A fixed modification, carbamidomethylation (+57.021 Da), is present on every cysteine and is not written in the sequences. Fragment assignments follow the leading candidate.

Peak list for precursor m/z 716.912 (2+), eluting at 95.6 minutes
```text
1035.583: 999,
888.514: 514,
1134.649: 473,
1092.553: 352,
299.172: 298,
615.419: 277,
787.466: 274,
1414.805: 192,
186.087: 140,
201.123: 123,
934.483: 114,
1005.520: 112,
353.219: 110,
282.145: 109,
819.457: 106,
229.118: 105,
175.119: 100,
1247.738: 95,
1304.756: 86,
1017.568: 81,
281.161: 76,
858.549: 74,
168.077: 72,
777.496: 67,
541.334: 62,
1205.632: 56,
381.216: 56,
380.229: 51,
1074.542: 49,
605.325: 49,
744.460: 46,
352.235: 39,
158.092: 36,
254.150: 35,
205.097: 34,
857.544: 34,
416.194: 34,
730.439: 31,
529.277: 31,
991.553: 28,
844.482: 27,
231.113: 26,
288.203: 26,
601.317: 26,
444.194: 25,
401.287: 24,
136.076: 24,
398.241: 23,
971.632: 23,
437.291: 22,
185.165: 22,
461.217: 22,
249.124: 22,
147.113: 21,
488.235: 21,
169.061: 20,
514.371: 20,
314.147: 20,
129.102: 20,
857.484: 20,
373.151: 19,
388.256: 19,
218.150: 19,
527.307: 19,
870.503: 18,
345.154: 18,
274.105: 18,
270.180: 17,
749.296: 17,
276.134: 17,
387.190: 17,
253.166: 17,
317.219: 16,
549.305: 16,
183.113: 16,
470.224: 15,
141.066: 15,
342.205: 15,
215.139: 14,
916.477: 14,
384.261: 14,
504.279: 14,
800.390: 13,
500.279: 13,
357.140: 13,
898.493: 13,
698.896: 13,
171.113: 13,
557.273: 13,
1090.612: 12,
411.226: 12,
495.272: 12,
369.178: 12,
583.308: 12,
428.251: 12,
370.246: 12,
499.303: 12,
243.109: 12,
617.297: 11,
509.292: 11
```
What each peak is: a_2 158.092 | b_2-H2O 168.077 | b_2-NH3 169.061 | internal GL 171.113 | y_1 175.119 | b_2 186.087 | internal TL 215.139 | internal FT-H2O 231.113 | internal FT 249.124 | internal GLV 270.180 | internal TGD 274.105 | b_3-H2O 281.161 | b_3-NH3 282.145 | y_2 288.203 | b_3 299.172 | a_4 370.246 | b_4-H2O 380.229 | b_4-NH3 381.216 | y_3-NH3 384.261 | internal GDTL 387.190 | b_4 398.241 | y_3 401.287 | y_9-H2O++ 509.292 | y_4 514.371 | y_5 615.419 | y_6 730.439 | y_7 787.466 | b_8-H2O 800.390 | y_8-H2O 870.503 | y_8 888.514 | y_9-H2O 1017.568 | y_9 1035.583 | y_10 1134.649 | y_11 1247.738 | y_12 1304.756
Peptide call: QGLVFTGDTLLIR
Confidence in the match: secure, 99%
Monoisotopic mass: 1431.8086 Da | Matched intensity: 61% | Bond coverage: 12 of 12 | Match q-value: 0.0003 | Protein: Persulfide dioxygenase ETHE1, mitochondrial (g.29162, A0A1B6FJV1) | Peptide ends: one end was not made by the enzyme | Order taken from the database: none

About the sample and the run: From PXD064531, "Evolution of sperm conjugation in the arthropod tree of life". The sample: organism: Cuerna striata; material: spermatostyles (pooled from several males); extract: SDS-PAGE gel slice, in-gel tryptic digest; fraction: gel slice 4. The peptides result from digestion with trypsin. Data acquired on Orbitrap Fusion Lumos.